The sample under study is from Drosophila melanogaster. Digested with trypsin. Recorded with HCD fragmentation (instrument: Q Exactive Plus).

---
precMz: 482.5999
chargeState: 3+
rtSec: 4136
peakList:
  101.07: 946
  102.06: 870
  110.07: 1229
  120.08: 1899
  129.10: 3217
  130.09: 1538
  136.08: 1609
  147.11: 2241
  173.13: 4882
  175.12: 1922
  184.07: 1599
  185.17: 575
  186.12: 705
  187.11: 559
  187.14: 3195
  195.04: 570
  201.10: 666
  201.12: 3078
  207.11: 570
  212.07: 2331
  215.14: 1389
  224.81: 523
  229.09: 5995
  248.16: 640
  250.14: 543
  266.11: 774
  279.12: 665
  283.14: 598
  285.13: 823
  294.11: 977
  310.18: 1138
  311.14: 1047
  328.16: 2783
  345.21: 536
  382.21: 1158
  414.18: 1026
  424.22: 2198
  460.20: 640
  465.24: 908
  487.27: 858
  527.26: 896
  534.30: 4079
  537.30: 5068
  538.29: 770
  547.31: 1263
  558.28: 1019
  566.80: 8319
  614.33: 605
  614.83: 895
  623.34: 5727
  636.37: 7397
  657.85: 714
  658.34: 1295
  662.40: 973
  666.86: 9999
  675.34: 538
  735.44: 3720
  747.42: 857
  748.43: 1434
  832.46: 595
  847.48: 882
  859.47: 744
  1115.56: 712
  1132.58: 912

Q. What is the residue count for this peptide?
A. 13 residues.

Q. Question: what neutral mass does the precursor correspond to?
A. That works out to 1444.778 Da: (m/z − 1.00728) × 3.

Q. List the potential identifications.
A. ISIGNNGQKPVYR (almost certain)

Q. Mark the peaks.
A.
ion	m/z
y1+	175.12
y4+	534.30
y5+	662.40
y7+	847.48
y9++	538.29
y10+	1132.58
y10++	566.80
y11++	623.34
y12++	666.86
b2+	201.12
y10-NH3+	1115.56
y10-NH3++	558.28
y11-NH3++	614.83
y12-H2O++	657.85
y12-NH3++	658.34
a2+	173.13
internal NN-CO	201.10
internal NN	229.09
Imm-Q	101.07
Imm-Y	136.08

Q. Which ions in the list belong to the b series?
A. b2.

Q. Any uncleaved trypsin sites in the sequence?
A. None present.

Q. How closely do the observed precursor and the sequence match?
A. The calculated value is m/z 482.6002, and the resulting error is -0.5 ppm.

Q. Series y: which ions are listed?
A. y1, y4, y5, y7, y9, y10, y11 and y12.